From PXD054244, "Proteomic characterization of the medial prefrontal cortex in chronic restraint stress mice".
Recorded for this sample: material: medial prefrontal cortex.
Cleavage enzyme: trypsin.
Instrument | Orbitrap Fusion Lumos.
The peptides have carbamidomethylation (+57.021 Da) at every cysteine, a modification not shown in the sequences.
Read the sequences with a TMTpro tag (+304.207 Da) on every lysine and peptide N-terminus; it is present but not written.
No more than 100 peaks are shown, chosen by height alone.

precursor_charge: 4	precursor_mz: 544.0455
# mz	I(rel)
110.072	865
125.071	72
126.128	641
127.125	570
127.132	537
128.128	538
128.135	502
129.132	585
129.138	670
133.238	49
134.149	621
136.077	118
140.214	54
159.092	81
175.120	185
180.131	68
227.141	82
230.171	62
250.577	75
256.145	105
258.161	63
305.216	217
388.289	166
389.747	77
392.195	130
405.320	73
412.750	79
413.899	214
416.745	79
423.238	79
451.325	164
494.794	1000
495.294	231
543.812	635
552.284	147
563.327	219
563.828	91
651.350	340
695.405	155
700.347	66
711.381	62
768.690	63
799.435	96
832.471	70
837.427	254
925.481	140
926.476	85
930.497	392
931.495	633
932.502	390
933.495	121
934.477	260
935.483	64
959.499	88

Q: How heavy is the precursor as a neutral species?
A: A neutral mass of 2172.153 Da follows from (m/z − 1.00728) × 4.

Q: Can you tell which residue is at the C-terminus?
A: R, that is, arginine.

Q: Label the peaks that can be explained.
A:
ion	m/z
y1 +R	175.12
y3 +FT	423.24
y4 +E	552.28
y5 +V	651.35
y6 +W	837.43
y7 +P	934.48
b6++	494.79
b7++ +H	563.33
b8+++ +N	413.90
y2-H2O	258.16
Imm-H	110.07
Imm-W	159.09
tag ion	305.22
reporter ion	126.13
reporter ion	127.13
reporter ion	127.13
reporter ion	128.13
reporter ion	128.14
reporter ion	129.13
reporter ion	129.14
reporter ion	134.15
b6++ 13C	495.29
b7++ 13C	563.83
y7 13C	935.48

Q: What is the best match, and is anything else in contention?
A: RLEGIDHNPWVEFTR
Match confidence: very strong, 99%

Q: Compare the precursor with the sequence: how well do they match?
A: The calculated m/z is 544.0423, so the error is +5.9 ppm.

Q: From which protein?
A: Kynurenine--oxoglutarate transaminase 1 (Kyat1, Q8BTY1), residues 9 to 23.

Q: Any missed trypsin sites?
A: Count: 1. Location: after R1.